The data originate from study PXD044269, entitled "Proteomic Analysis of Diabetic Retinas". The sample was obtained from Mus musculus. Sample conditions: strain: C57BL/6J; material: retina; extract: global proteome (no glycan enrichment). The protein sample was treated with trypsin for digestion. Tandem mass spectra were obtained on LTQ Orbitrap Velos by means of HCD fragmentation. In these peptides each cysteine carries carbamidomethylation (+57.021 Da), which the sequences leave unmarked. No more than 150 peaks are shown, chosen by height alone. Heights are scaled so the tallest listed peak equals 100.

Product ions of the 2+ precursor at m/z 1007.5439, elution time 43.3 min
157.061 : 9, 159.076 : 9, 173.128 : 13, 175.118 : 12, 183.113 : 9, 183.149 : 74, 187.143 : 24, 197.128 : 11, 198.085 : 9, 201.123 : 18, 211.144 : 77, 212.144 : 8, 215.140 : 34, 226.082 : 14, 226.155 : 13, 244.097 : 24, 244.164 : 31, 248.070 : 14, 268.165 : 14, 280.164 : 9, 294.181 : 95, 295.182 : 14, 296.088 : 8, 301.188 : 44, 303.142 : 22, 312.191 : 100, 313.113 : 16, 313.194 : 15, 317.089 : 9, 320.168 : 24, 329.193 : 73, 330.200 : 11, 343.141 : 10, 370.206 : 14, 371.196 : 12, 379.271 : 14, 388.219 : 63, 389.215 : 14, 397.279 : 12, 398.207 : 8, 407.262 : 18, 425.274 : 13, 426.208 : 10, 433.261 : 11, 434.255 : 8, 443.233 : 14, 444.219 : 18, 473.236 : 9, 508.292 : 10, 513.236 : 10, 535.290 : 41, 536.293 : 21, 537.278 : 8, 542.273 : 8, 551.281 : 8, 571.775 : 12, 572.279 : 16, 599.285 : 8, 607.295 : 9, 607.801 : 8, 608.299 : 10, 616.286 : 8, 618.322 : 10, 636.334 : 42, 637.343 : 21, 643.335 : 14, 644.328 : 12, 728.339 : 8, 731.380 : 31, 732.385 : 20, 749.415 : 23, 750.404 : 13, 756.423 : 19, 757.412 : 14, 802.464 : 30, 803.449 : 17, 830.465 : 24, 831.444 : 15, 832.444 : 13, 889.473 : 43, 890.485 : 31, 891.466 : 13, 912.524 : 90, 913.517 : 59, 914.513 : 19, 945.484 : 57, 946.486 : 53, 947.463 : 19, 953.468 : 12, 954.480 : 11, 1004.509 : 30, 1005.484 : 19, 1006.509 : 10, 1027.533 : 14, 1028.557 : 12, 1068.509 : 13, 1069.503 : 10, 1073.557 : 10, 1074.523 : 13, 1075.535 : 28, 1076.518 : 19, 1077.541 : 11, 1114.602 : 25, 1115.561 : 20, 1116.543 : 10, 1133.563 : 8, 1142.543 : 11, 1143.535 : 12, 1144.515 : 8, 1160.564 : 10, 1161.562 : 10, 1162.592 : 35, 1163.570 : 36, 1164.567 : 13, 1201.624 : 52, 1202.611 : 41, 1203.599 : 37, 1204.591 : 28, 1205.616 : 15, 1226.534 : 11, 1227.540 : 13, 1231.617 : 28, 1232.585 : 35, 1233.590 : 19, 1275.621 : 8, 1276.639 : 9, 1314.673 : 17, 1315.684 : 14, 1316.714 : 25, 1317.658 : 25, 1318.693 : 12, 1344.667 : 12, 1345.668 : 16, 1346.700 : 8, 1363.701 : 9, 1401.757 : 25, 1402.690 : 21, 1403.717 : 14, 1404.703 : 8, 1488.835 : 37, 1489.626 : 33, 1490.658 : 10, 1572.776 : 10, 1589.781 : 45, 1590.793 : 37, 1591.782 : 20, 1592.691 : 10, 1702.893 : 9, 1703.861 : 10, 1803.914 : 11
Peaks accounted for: y1 +R at 175.118 | y3 +GP at 329.193 | y4 +N at 443.233 | y7 +LTV at 756.423 | y9 +GV at 912.524 | y10 +D at 1027.533 | y11 +S at 1114.602 | y12 +S at 1201.624 | y13 +L at 1314.673 | y14 +S at 1401.757 | y16 +TS at 1589.781 | y17 +I at 1702.893 | y18 +T at 1803.914 | b2 +PL at 211.144 | b3 +T at 312.191 | b4 +I at 425.274 | y4-NH3 at 426.208 | y16-NH3 at 1572.776 | b3-H2O at 294.181 | b4-H2O at 407.262 | a2 at 183.149 | a4 at 397.279 | b3-H2O+i at 295.182 | b3+i at 313.194 | y3+i at 330.200 | y13+i at 1315.684 | y16+i at 1590.793
Suggested sequence: PLTITSSLSSDGVLTVNGPR, probability 0.99
Modifications: none
Elemental formula: C86H148N24O31
Calculated monoisotopic mass: 2013.0742 Da
Error: -0.5 ppm
Matched intensity: 29%
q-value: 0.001
Protein: Alpha-crystallin B chain (Cryab, P23927)
Position in protein: 130-149
Residues the ladder does not order: P1-L2, T5-S6, G12-V13, L14-V16, G18-P19